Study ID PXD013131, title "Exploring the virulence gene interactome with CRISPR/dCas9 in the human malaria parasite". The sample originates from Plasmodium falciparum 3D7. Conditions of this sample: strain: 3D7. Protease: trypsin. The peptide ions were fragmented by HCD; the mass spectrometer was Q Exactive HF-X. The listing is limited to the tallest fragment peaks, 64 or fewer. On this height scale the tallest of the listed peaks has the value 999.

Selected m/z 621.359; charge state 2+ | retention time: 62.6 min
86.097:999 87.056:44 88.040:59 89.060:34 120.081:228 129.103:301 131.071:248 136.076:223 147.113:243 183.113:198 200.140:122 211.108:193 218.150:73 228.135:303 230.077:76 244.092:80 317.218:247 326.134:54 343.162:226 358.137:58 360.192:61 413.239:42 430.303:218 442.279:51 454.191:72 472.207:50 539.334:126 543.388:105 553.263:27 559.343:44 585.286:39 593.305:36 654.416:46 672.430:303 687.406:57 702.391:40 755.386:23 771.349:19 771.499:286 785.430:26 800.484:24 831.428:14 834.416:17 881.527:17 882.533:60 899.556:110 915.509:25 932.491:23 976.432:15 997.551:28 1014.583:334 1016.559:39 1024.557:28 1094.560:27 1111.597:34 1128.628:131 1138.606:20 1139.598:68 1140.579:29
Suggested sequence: LNDQVEILGIK (high)
PTMs: none; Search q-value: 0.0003; Protein's organism: Plasmodium falciparum; Observed mass: 1240.703 Da; Stretches of unproven order: G9-I10
Fragment annotation: 86.097 is imm(L/I), 87.056 is imm(N), 88.040 is imm(D), 129.103 is y1-H2O, 147.113 is y1, 200.140 is a2, 211.108 is b2-NH3, 228.135 is b2, 230.077 is internal ND, 244.092 is internal DQ, 317.218 is y3, 326.134 is b3-NH3, 343.162 is b3, 358.137 is internal NDQ, 413.239 is internal EILG, 430.303 is y4, 454.191 is b4-NH3, 472.207 is internal DQVE, 543.388 is y5, 553.263 is b5-NH3, 654.416 is y6-H2O, 672.430 is y6, 771.499 is y7, 882.533 is y8-NH3, 899.556 is y8, 997.551 is y9-NH3, 1014.583 is y9, 1111.597 is y10-NH3, 1128.628 is y10
Probably co-isolated: KPMVVETFTEYPPLGR (3+), giving 442.279 is y4, 539.334 is y5, 702.391 is y6, 932.491 is b8